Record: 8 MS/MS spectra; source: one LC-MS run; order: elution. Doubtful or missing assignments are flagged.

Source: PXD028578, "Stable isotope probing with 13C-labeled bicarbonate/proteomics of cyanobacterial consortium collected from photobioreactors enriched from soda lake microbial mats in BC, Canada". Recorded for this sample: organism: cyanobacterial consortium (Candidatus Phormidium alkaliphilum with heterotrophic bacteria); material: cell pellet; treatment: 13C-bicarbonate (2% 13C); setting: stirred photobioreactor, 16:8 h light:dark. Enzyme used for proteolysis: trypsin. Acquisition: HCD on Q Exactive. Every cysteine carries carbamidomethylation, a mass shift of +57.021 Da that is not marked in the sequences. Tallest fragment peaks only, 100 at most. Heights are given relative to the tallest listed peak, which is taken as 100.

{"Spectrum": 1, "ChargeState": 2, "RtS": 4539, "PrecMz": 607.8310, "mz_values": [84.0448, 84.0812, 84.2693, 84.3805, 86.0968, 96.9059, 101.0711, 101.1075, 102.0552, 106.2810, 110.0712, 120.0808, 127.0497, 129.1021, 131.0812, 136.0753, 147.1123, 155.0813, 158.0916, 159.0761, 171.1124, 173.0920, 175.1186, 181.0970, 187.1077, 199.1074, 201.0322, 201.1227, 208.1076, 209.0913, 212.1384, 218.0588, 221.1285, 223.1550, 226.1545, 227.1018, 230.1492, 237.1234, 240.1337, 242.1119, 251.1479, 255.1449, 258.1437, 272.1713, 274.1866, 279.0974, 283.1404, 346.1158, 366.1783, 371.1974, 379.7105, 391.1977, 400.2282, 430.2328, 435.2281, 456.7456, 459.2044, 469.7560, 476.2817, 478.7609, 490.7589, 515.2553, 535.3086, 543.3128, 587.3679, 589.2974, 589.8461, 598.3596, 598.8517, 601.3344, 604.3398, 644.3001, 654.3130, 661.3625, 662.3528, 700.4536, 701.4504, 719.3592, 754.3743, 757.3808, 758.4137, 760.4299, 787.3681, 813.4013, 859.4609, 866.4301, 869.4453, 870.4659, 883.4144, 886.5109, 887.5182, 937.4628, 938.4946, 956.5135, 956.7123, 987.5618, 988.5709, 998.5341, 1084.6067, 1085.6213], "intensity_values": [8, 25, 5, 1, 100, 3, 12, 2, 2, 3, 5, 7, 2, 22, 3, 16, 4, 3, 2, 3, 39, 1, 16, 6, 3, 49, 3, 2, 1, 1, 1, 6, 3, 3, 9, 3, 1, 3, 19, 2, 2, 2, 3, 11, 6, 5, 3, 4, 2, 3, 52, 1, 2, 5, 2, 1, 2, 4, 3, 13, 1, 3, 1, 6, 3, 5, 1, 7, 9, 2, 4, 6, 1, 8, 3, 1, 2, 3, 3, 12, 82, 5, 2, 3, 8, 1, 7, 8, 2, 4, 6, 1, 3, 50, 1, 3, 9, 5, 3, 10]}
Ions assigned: 175.1186 -> y(1)+ +R | 274.1866 -> y(2)+ +V | 476.2817 -> y(4)+ +TT | 604.3398 -> y(5)+ +Q | 661.3625 -> y(6)+ +G | 758.4137 -> y(7)+ +P | 379.7105 -> y(7)++ | 859.4609 -> y(8)+ +T | 430.2328 -> y(8)++ | 956.5135 -> y(9)+ +P | 478.7609 -> y(9)++ | 258.1437 -> b(3)+ +GSI | 158.0916 -> y(1)-NH3+ | 371.1974 -> y(7)-NH3++ | 938.4946 -> y(9)-H2O+ | 469.7560 -> y(9)-H2O++ | 127.0497 -> b(2)-H2O+ | 240.1337 -> b(3)-H2O+ | 230.1492 -> a(3)+ | 155.0813 -> int(PG) | 171.1124 -> int(PT-CO) | 181.0970 -> int(PT-H2O) | 199.1074 -> int(PT) | 201.1227 -> int(SI) | 283.1404 -> int(PGQ) | 84.0448 -> Q-NH3 immonium | 86.0968 -> L/I immonium | 101.0711 -> Q immonium
Rank 1: GSIPTPGQTTVR isolated at M+1 - 0.99
Molecular formula: C51H88N16O18 | Neutral mass: 1213.647 Da (M+1 peak)

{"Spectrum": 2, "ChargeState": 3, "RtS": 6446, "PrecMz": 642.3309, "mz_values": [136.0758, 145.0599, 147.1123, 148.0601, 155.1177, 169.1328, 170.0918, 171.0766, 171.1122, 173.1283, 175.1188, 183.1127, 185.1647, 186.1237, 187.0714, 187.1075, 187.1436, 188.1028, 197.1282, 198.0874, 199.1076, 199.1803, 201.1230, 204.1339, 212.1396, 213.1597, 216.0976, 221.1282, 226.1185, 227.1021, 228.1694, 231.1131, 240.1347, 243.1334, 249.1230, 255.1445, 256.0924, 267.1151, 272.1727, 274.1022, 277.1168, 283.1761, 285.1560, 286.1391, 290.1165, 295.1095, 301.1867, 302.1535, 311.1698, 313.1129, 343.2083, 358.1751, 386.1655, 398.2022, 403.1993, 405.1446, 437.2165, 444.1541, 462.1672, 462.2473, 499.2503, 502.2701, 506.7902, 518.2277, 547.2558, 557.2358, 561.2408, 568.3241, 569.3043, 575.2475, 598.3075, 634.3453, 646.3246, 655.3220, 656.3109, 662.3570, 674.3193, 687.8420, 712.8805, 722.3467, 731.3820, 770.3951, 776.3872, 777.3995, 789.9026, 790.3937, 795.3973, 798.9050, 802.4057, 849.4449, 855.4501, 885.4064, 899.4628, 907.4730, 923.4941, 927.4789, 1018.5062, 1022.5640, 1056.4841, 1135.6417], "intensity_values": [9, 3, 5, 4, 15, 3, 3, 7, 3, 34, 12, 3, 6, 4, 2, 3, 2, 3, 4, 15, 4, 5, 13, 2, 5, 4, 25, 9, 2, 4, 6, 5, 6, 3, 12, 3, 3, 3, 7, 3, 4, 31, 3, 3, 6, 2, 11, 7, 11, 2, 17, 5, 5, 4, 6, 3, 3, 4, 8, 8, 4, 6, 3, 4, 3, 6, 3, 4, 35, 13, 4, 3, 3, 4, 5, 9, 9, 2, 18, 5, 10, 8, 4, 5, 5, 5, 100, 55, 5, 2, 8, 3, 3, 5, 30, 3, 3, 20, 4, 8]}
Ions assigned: 175.1188 -> y(1)+ +R | 272.1727 -> y(2)+ +P | 343.2083 -> y(3)+ +A | 569.3043 -> y(5)+ +PE | 285.1560 -> y(5)++ | 795.3973 -> y(7)+ +PE | 398.2022 -> y(7)++ | 923.4941 -> y(8)+ +K | 462.2473 -> y(8)++ | 1022.5640 -> y(9)+ +V | 1135.6417 -> y(10)+ +L | 568.3241 -> y(10)++ | 145.0599 -> b(2)+ +GS | 255.1445 -> y(2)-NH3+ | 777.3995 -> y(7)-H2O+ | 240.1347 -> b(3)-H2O+ | 286.1391 -> int(IGD)
Rank 1: GSIGDRGM(ox)LVKPEPEAPR - 0.90
Molecular formula: C81H137N25O27S | Precursor mass error: -6.6 ppm | Neutral mass: 1923.971 Da | Termini: one end was not made by the enzyme

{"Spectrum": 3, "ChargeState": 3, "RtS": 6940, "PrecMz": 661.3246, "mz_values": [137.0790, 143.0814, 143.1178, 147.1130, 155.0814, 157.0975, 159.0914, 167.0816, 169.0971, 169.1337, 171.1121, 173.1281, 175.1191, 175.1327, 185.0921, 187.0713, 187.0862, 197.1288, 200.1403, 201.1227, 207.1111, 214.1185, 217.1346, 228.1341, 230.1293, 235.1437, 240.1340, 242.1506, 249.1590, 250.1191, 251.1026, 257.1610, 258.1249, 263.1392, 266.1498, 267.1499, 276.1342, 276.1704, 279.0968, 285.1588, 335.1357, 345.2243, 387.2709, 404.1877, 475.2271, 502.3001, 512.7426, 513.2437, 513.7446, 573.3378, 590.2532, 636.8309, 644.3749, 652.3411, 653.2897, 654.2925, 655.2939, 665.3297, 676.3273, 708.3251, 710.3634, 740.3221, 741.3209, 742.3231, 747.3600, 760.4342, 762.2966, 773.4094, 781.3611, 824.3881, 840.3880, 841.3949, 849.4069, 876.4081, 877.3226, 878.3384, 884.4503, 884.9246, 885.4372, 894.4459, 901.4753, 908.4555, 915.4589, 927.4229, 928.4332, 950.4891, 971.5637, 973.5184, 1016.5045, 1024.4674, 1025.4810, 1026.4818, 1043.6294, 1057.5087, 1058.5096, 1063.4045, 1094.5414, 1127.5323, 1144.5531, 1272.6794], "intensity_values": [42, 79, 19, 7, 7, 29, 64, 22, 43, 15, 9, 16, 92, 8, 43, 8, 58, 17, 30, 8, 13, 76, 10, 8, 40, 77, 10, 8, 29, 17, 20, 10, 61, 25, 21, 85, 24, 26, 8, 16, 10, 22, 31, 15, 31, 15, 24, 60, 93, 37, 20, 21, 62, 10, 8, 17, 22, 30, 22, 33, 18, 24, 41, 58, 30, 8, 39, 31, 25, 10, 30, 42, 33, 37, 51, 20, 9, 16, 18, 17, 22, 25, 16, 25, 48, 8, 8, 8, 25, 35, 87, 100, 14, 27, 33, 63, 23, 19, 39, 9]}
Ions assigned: 175.1191 -> y(1)+ +R | 387.2709 -> y(3)+ +LV | 502.3001 -> y(4)+ +D | 573.3378 -> y(5)+ +A | 644.3749 -> y(6)+ +A | 773.4094 -> y(7)+ +E | 901.4753 -> y(8)+ +Q | 1016.5045 -> y(9)+ +D | 1144.5531 -> y(10)+ +Q | 1272.6794 -> y(11)+ +K | 636.8309 -> y(11)++ | 710.3634 -> y(12)++ +F | 849.4069 -> y(14)++ +N(deam)Y | 884.9246 -> y(15)++ +A | 143.0814 -> b(2)+ +AA | 214.1185 -> b(3)+ +A | 285.1588 -> b(4)+ +A | 257.1610 -> y(2)-NH3+ | 884.4503 -> y(8)-NH3+ | 1127.5323 -> y(10)-NH3+ | 876.4081 -> y(15)-NH3++ | 267.1499 -> b(4)-H2O+ | 475.2271 -> b(9)-NH3++
Rank 1: AAAAN(deam)YFKQDQEAADLVR - 0.95
Molecular formula: C86H132N24O30 | Precursor mass error: -1.1 ppm | Neutral mass: 1980.952 Da

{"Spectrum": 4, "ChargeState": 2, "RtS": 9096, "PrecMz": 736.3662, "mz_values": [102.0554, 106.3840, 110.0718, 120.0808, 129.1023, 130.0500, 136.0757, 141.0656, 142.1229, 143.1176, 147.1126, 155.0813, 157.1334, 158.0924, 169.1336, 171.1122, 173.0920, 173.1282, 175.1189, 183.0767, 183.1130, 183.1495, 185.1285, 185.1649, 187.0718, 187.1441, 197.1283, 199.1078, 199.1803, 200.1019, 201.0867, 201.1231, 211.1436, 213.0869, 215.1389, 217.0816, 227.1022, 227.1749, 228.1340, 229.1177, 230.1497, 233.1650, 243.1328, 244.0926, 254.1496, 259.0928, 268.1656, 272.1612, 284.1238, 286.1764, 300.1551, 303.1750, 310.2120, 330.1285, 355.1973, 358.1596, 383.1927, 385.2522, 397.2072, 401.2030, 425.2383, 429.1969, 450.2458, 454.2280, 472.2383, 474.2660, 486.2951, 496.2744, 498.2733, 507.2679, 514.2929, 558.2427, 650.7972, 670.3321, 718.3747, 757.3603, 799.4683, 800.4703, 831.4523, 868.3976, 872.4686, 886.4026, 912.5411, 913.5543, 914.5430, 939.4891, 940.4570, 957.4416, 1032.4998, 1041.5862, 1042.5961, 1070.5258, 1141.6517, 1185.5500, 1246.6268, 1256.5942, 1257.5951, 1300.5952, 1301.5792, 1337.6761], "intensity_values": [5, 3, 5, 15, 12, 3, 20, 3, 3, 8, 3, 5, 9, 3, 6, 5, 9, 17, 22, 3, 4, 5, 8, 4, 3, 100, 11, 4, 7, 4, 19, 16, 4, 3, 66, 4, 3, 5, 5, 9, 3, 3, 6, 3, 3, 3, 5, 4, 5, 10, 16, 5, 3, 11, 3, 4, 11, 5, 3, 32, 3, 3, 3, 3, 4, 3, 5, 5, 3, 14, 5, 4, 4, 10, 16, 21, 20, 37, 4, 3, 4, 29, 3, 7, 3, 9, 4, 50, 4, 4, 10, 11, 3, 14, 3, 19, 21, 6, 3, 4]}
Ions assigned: 175.1189 -> y(1)+ +R | 303.1750 -> y(2)+ +Q | 450.2458 -> y(3)+ +F | 507.2679 -> y(4)+ +G | 670.3321 -> y(5)+ +Y | 757.3603 -> y(6)+ +S | 886.4026 -> y(7)+ +E | 957.4416 -> y(8)+ +A | 1070.5258 -> y(9)+ +I | 1185.5500 -> y(10)+ +D | 1256.5942 -> y(11)+ +A | 215.1389 -> b(2)+ +TL | 286.1764 -> b(3)+ +A | 401.2030 -> b(4)+ +D | 158.0924 -> y(1)-NH3+ | 868.3976 -> y(7)-H2O+ | 197.1283 -> b(2)-H2O+ | 268.1656 -> b(3)-H2O+ | 383.1927 -> b(4)-H2O+ | 496.2744 -> b(5)-H2O+ | 187.1441 -> a(2)+ | 157.1334 -> int(LA-CO) | 173.0920 -> int(AE-CO) | 183.0767 -> int(AE-H2O) | 185.1285 -> int(LA) | 187.0718 -> int(AD) | 201.0867 -> int(AE) | 201.1231 -> int(DI-CO) | 217.0816 -> int(ES) | 229.1177 -> int(DI) | 300.1551 -> int(LAD) | 429.1969 -> int(DIAE) | 102.0554 -> E immonium | 120.0808 -> F immonium | 136.0757 -> Y immonium | 1257.5951 -> y(11)+ isotope
Rank 1: TLADIAESYGFQR isolated at M+1 - 0.99
Molecular formula: C65H99N17O22 | Neutral mass: 1470.718 Da (M+1 peak)

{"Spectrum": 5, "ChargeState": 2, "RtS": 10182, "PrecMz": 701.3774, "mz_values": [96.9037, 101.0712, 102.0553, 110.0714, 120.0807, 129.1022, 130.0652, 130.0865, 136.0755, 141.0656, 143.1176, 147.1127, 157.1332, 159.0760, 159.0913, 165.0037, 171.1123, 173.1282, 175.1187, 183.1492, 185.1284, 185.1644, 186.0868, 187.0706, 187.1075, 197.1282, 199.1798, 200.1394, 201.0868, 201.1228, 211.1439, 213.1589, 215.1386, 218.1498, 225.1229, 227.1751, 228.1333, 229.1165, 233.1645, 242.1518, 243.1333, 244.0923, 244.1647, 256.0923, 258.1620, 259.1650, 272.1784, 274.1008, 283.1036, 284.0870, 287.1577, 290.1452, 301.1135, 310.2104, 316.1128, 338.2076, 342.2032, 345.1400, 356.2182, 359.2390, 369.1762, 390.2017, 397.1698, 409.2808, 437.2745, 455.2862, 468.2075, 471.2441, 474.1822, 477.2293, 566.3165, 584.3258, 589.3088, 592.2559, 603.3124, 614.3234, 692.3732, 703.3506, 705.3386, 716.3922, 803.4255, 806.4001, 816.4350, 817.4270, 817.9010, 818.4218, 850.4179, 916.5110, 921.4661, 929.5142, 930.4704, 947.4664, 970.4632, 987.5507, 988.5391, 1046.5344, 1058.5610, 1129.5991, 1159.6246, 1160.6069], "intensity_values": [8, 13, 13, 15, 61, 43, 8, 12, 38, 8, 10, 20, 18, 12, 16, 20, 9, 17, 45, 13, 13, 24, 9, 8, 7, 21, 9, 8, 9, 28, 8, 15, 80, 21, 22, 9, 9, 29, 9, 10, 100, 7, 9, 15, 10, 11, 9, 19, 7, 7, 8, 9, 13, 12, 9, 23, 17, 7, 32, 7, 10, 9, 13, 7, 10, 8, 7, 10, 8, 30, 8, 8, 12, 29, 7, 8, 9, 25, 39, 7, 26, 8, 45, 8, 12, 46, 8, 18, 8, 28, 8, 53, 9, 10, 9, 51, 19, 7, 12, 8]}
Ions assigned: 175.1187 -> y(1)+ +R | 359.2390 -> y(3)+ +AL | 603.3124 -> y(5)+ +ED | 716.3922 -> y(6)+ +L | 803.4255 -> y(7)+ +S | 916.5110 -> y(8)+ +L | 987.5507 -> y(9)+ +A | 186.0868 -> b(2)+ +QG | 301.1135 -> b(3)+ +D | 283.1036 -> b(3)-H2O+ | 284.0870 -> b(3)-NH3+ | 397.1698 -> b(4)-NH3+ | 468.2075 -> b(5)-NH3+ | 101.0712 -> a(1)+ | 102.0553 -> E immonium
Rank 1: QGDLALSLEDALR isolated at M+1 - 0.90
Molecular formula: C59H101N17O22 | Neutral mass: 1400.740 Da (M+1 peak)

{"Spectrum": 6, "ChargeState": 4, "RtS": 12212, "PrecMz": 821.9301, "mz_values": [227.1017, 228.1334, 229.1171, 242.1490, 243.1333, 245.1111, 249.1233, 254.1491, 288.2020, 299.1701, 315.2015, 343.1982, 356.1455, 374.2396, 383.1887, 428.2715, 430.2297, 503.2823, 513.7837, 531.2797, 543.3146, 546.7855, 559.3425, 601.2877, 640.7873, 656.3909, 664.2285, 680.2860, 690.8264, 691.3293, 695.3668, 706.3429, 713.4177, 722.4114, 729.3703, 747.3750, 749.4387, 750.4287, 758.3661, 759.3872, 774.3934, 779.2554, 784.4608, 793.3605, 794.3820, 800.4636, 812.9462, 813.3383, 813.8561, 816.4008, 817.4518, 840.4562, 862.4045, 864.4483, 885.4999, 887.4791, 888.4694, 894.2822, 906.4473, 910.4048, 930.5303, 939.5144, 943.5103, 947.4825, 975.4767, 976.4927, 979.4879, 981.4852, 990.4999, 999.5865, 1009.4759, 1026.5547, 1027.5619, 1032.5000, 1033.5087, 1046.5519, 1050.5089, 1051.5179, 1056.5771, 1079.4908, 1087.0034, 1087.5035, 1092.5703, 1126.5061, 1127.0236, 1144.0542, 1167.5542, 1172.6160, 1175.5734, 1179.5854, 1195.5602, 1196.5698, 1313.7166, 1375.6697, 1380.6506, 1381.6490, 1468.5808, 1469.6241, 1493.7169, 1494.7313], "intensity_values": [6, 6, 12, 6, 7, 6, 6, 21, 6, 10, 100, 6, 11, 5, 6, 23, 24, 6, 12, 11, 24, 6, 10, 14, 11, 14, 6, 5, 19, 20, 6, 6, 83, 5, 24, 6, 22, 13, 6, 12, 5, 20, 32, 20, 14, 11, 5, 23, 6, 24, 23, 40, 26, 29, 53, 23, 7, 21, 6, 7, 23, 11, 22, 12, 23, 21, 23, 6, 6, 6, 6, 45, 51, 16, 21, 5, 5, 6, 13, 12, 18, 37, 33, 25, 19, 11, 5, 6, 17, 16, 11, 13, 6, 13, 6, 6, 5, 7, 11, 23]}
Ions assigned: 315.2015 -> y(3)+ +PAK | 430.2297 -> y(4)+ +D | 543.3146 -> y(5)+ +I | 656.3909 -> y(6)+ +I | 713.4177 -> y(7)+ +G | 784.4608 -> y(8)+ +A | 601.2877 -> b(5)+ | 862.4045 -> b(7)+ +FN | 975.4767 -> b(8)+ +I | 1032.5000 -> b(9)+ +G | 1195.5602 -> b(10)+ +Y | 1380.6506 -> b(12)+ +NA | 690.8264 -> b(12)++ | 1493.7169 -> b(13)+ +I | 747.3750 -> b(13)++ | 1087.0034 -> b(19)++ | 228.1334 -> int(VAG) | 242.1490 -> int(AGI) | 299.1701 -> int(NAI) | 691.3293 -> b(12)++ isotope | 1033.5087 -> b(9)+ isotope | 1087.5035 -> b(19)++ isotope | 1196.5698 -> b(10)+ isotope | 1381.6490 -> b(12)+ isotope | 1494.7313 -> b(13)+ isotope
Rank 1: VRESEFNIGYNAISGKYEDLIVAGIIDPAK isolated at M+3 - 0.60 / VRESEFNIGYN(deam)AISGKYEDLIVAGIIDPAK isolated at M+2 - 0.30
Neutral mass: 3283.691 Da (M+3 peak)

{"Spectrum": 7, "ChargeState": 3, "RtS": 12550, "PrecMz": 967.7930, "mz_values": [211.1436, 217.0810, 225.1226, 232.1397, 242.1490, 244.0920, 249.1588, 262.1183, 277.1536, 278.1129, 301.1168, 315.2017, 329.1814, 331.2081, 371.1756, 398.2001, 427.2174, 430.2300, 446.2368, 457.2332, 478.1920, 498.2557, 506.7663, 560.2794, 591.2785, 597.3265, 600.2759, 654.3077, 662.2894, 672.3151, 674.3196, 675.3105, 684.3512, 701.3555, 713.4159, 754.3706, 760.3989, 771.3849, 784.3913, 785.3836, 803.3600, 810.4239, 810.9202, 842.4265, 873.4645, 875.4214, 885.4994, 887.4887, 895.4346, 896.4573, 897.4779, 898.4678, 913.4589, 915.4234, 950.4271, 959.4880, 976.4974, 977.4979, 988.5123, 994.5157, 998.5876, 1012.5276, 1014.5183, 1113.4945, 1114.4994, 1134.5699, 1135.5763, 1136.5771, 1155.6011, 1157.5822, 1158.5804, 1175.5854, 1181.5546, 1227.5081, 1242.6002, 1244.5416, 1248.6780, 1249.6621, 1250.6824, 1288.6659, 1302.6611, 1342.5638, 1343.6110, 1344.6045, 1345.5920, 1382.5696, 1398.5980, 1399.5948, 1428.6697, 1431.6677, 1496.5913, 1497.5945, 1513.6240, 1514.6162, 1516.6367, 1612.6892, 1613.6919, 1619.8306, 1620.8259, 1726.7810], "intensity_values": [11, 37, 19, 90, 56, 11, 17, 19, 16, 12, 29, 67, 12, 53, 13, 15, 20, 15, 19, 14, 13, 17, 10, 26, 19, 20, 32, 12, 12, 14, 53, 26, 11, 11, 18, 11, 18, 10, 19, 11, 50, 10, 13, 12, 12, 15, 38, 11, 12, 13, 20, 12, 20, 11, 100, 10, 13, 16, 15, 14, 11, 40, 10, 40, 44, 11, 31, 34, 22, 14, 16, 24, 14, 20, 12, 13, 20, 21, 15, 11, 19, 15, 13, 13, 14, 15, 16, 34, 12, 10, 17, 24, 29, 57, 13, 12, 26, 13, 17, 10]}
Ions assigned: 232.1397 -> y(2)+ +GR | 331.2081 -> y(3)+ +V | 446.2368 -> y(4)+ +D | 560.2794 -> y(5)+ +N | 674.3196 -> y(6)+ +N | 803.3600 -> y(7)+ +E | 950.4271 -> y(8)+ +F | 1113.4945 -> y(9)+ +Y | 1342.5638 -> y(11)+ +NN(deam) | 1399.5948 -> y(12)+ +G | 1514.6162 -> y(13)+ +D | 1613.6919 -> y(14)+ +V | 1726.7810 -> y(15)+ +L | 242.1490 -> b(2)+ +LQ | 329.1814 -> b(3)+ +S | 842.4265 -> b(8)+ | 913.4589 -> b(9)+ +A | 1012.5276 -> b(10)+ +V | 1175.5854 -> b(11)+ +Y | 1288.6659 -> b(12)+ +L | 1382.5696 -> y(12)-NH3+ | 1496.5913 -> y(13)-H2O+ | 1497.5945 -> y(13)-NH3+ | 225.1226 -> b(2)-NH3+ | 398.2001 -> b(4)-H2O+ | 895.4346 -> b(9)-H2O+ | 994.5157 -> b(10)-H2O+ | 1157.5822 -> b(11)-H2O+ | 1158.5804 -> b(11)-NH3+ | 211.1436 -> int(PL) | 217.0810 -> int(TD) | 244.0920 -> int(EN) | 249.1588 -> int(YL-CO) | 277.1536 -> int(YL) | 427.2174 -> int(PLTD) | 498.2557 -> int(PLTDA) | 597.3265 -> int(PLTDAV) | 1114.4994 -> y(9)+ isotope
Rank 1: LQSSPLTDAVYLVDGNN(deam)YFENNDVGR - 0.60 / LQSSPLTDAVYLVDGN(deam)NYFENNDVGR - 0.35
Neutral mass: 2900.357 Da

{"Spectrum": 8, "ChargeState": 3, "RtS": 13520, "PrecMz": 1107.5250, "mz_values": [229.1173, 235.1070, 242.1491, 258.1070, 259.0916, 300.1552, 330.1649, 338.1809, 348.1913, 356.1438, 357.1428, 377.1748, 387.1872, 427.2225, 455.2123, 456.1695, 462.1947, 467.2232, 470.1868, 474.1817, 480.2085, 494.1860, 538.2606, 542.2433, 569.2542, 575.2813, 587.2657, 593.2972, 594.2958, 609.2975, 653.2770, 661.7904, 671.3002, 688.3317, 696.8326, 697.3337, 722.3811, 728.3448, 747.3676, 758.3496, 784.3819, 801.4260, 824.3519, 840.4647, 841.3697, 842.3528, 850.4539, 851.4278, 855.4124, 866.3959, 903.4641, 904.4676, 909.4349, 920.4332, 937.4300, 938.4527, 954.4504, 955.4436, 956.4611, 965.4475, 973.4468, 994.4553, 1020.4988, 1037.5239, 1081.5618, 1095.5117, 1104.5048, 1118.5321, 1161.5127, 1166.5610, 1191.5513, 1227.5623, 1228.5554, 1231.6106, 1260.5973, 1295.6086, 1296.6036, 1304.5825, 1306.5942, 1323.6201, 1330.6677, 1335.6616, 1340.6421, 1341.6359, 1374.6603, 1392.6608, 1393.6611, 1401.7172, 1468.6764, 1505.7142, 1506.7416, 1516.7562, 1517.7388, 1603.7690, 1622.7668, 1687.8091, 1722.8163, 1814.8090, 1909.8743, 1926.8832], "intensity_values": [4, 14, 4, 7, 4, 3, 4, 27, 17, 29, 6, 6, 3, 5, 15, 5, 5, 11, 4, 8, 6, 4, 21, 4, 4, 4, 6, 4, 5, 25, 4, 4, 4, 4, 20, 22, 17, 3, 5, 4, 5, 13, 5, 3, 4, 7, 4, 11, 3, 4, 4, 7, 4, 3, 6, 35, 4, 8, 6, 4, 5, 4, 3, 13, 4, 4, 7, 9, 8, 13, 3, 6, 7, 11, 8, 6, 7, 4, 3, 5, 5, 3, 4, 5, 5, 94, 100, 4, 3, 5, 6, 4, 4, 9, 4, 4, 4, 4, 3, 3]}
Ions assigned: 338.1809 -> y(2)+ +YR | 467.2232 -> y(3)+ +E | 538.2606 -> y(4)+ +A | 609.2975 -> y(5)+ +A | 722.3811 -> y(6)+ +L | 851.4278 -> y(7)+ +E | 938.4527 -> y(8)+ +S | 1037.5239 -> y(9)+ +V | 235.1070 -> b(2)+ +AY | 348.1913 -> b(3)+ +I | 841.3697 -> b(7)+ | 954.4504 -> b(8)+ +L | 1340.6421 -> b(12)+ | 1020.4988 -> y(9)-NH3+ | 594.2958 -> b(5)-H2O+ | 937.4300 -> b(8)-NH3+ | 994.4553 -> b(9)-NH3+ | 330.1649 -> int(TDI) | 387.1872 -> int(DLGT) | 455.2123 -> int(IPED) | 494.1860 -> int(YTND) | 1341.6359 -> b(12)+ isotope
Rank 1: AYIYTNDLGTDIQETEIPEDVSELAAEYR isolated at M+2 - 0.95
Molecular formula: C145H220N34O55 | Neutral mass: 3319.553 Da (M+2 peak)